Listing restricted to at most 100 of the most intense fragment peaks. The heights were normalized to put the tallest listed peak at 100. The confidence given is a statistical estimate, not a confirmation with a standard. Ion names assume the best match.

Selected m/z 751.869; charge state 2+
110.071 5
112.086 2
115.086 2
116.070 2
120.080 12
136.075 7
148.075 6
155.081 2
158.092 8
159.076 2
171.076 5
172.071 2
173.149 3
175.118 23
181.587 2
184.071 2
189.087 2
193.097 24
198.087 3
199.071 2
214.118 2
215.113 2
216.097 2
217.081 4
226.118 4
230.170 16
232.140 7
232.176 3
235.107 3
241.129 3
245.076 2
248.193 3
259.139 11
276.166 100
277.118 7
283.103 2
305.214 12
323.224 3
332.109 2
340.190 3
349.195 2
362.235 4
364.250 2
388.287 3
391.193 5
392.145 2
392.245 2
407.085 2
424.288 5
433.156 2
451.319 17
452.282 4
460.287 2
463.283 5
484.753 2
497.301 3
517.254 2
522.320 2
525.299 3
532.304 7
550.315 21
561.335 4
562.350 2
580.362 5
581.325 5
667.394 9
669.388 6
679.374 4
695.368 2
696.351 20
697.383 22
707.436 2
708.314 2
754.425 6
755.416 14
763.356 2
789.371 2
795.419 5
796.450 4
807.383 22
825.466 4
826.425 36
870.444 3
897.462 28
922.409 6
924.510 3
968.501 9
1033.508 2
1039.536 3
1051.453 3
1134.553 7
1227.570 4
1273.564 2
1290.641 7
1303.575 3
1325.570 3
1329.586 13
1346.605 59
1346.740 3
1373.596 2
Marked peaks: {"175.118": "y1 +R", "276.166": "y2 +T", "391.193": "y3 +D", "708.314": "y6 +TSE", "807.383": "y7 +V", "922.409": "y8 +D", "1051.453": "y9 +E", "452.282": "b1 +[TMTpro]-F", "581.325": "b2 +E", "696.351": "b3 +D", "795.419": "b4 +V", "1227.570": "b8", "158.092": "y1-NH3", "259.139": "y2-NH3", "789.371": "y7-H2O", "424.288": "a1", "332.109": "int SED", "433.156": "int TSED", "112.086": "immonium R-NH3", "120.080": "immonium F", "305.214": "tag ion"}
Top candidate: [TMTpro]-FEDVTSEDTR
Assignment confidence: high, 99%
Modified residues: a TMTpro tag on the N-terminus
Elemental formula: C57[13C]7H100N14[15N]2O25
Calculated monoisotopic mass: 1501.7221 Da
Share of listed intensity explained: 35%
Bond coverage: 7 of 9
Taxon: Mus musculus
Measured neutral mass: 1501.723 Da
Residues whose order the peaks leave open: T5-E7

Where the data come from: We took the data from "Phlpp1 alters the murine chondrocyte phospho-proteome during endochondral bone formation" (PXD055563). This sample is of Mus musculus origin. Experimental condition: material: chondrocytes; extract: total protein (unenriched); fraction: 12. The sample was digested using trypsin. Spectra from Orbitrap Fusion Lumos.